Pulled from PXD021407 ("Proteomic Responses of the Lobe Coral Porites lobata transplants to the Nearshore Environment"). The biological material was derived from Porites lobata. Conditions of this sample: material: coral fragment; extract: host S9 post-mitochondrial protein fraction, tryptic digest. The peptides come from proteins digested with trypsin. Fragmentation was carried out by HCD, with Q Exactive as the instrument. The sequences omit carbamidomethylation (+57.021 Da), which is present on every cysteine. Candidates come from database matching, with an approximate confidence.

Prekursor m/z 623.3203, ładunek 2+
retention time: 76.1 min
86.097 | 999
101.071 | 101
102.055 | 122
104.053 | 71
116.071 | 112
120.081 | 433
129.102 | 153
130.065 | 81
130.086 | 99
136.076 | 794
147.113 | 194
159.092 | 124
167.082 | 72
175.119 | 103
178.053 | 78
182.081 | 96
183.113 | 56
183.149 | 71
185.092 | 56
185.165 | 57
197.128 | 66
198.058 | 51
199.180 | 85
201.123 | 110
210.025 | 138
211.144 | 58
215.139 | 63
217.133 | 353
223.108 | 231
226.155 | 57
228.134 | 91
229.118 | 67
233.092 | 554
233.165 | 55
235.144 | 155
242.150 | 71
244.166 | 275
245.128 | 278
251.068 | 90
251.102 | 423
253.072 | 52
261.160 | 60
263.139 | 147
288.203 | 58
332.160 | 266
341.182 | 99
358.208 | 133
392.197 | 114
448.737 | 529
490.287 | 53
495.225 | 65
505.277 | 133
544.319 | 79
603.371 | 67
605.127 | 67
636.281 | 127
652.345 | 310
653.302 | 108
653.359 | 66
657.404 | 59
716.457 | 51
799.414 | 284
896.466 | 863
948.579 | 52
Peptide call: YSVPFFFNPK 99%
Precursor error: +2.4 ppm
Share of listed intensity explained: 60%
Bonds covered: 8 of 9
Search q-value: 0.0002
Observed mass: 1244.626 Da
Peaks accounted for:
147.113 → y1
244.166 → y2
358.208 → y3
505.277 → y4
652.345 → y5
799.414 → y6
896.466 → y7
448.737 → y7^2
251.102 → b2
129.102 → y1-H2O
130.086 → y1-NH3
226.155 → y2-H2O
341.182 → y3-NH3
233.092 → b2-H2O
332.160 → b3-H2O
223.108 → a2
197.128 → internal-VP
217.133 → internal-PF-CO
245.128 → internal-PF
392.197 → internal-PFF
120.081 → immonium F
136.076 → immonium Y